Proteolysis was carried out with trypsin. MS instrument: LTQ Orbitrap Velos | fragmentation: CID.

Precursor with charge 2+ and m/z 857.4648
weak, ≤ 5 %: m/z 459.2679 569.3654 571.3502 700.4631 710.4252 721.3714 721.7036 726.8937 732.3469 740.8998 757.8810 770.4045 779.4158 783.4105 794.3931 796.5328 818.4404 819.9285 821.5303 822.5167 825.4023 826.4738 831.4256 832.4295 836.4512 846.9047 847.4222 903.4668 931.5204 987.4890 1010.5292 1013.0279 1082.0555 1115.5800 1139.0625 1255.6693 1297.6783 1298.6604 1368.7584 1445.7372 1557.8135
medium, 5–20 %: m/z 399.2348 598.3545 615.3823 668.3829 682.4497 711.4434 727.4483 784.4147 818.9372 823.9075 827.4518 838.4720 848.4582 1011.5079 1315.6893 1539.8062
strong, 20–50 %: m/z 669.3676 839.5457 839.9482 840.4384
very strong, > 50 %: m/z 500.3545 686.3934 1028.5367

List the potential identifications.
RIESIKEGDQVLGNR
Estimated probability: 99%

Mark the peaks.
{"b3": 399.2348, "y4": 459.2679, "y6-NH3": 669.3676, "y6": 686.3934, "b6-NH3": 710.4252, "b6": 727.4483, "b14^2+": 770.4045, "y14^2+": 779.4158, "y7-H2O": 783.4105, "b7-H2O": 838.4720, "y8-H2O": 840.4384, "prec-H2O^2+": 848.4582, "y9": 987.4890, "b9-H2O": 1010.5292, "b9-NH3": 1011.5079, "b9": 1028.5367, "y10": 1115.5800, "b11": 1255.6693, "y12-H2O": 1297.6783, "y12-NH3": 1298.6604, "y12": 1315.6893, "b12": 1368.7584, "b14": 1539.8062, "y14": 1557.8135}